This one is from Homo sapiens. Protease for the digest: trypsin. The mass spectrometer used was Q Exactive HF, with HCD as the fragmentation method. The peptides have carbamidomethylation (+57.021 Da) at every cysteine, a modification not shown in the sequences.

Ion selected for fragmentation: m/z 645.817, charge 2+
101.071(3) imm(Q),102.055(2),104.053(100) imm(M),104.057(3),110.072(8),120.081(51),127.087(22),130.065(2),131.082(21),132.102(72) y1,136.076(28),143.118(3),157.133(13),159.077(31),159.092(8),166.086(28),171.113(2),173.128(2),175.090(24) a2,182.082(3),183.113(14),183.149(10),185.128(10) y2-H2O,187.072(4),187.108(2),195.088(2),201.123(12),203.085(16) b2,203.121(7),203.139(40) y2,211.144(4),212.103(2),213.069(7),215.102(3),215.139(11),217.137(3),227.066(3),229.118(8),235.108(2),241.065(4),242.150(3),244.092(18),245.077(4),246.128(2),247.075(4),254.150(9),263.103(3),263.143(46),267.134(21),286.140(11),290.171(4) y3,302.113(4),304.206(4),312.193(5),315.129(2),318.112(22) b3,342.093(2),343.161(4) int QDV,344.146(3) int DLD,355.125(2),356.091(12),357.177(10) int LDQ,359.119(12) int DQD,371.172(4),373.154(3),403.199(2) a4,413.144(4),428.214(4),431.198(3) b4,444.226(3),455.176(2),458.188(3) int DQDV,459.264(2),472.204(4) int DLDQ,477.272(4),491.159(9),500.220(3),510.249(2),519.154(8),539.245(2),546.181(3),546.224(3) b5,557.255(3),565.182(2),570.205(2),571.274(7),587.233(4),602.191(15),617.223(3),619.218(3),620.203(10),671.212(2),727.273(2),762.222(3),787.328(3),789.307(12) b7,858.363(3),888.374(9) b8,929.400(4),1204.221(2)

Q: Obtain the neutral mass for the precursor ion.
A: A neutral mass of 1289.619 Da follows from (m/z − 1.00728) × 2.

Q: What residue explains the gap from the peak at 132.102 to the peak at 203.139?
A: The residue mass of alanine (A) is 71.037, which matches the gap of 71.037.

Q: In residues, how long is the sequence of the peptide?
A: 12 residues long.

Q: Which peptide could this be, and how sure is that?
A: AMDLDQDVLSAL (confidence 99%)

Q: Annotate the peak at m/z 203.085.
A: m/z 203.085 represents b2, namely the first 2 residues (AM), charge 1+.

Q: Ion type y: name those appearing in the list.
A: y1, y2 and y3.